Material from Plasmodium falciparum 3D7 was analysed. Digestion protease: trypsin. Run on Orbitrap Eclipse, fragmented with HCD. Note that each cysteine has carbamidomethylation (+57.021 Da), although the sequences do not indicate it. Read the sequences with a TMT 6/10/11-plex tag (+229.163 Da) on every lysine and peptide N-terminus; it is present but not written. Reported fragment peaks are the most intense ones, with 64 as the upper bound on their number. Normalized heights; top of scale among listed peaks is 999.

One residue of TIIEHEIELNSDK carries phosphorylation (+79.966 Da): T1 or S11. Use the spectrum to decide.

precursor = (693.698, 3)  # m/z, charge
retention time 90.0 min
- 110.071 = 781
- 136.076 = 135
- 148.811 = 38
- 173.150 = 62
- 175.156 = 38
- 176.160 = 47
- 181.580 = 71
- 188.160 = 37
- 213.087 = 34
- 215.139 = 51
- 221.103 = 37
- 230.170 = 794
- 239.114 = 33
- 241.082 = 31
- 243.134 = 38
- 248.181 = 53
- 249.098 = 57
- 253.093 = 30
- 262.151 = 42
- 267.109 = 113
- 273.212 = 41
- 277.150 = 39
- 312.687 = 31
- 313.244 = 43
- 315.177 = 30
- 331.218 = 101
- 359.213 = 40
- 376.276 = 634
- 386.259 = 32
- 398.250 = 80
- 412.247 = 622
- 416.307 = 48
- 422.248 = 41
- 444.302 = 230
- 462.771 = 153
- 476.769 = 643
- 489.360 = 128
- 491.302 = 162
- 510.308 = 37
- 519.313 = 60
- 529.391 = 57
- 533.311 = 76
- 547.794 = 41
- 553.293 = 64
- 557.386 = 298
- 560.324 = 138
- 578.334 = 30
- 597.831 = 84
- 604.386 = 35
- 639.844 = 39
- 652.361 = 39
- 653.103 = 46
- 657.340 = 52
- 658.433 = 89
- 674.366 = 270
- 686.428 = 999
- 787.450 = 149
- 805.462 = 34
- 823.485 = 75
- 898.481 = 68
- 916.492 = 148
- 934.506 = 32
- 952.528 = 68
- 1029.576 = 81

Position of the modification: S11. Written out: TIIEHEIELNS(ph)DK. Placement on S11 fits b5(2+) at 412.247, b6(2+) at 476.769 and b4 at 686.428; placement on T1 does not.

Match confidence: secure
Labelled peaks: 110.071: Imm-H; 215.139: int IE-CO; 230.170: tag ion; 239.114: int EH-CO; 243.134: int IE; 249.098: int EH-H2O; 267.109: int EH; 331.218: b1; 376.276: y1; 412.247: b5(2+); 416.307: a2; 444.302: b2; 476.769: b6(2+); 491.302: y2; 529.391: a3; 533.311: b7(2+); 557.386: b3; 560.324: y3-H3PO4; 597.831: b8(2+); 658.433: a4; 674.366: y4-H3PO4; 686.428: b4; 787.450: y5-H3PO4; 823.485: b5; 916.492: y6-H3PO4; 952.528: b6; 1029.576: y7-H3PO4